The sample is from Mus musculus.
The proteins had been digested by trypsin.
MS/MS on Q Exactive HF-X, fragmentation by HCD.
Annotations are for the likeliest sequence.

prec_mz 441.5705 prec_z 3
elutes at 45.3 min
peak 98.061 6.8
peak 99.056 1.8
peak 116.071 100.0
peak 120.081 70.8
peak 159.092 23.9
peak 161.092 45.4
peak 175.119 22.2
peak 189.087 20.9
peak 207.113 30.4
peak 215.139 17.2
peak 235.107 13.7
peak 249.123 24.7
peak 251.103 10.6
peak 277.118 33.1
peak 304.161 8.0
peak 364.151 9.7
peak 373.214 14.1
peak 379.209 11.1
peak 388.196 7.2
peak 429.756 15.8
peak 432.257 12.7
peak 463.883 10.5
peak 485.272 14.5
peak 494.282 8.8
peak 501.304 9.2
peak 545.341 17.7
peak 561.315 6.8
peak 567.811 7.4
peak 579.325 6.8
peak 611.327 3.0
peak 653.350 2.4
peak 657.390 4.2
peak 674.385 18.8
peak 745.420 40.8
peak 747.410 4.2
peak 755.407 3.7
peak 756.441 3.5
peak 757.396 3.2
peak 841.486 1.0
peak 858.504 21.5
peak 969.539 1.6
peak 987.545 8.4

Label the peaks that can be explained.
immonium F: 120.081
a2: 161.092
y1: 175.119
b2: 189.087
internal-SF-CO: 207.113
internal-SF: 235.107
internal-FE-CO: 249.123
internal-FE: 277.118
y2: 304.161
internal-SFE: 364.151
y6^2: 373.214
y7^2: 429.756
y3: 432.257
y8-H2O^2: 485.272
y8^2: 494.282
y4: 545.341
y9^2: 567.811
y10^2: 611.327
y5: 674.385
y6: 745.420
y7-NH3: 841.486
y7: 858.504
y8-H2O: 969.539
y8: 987.545

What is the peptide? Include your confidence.
TSFEIAELKER, confident, 99%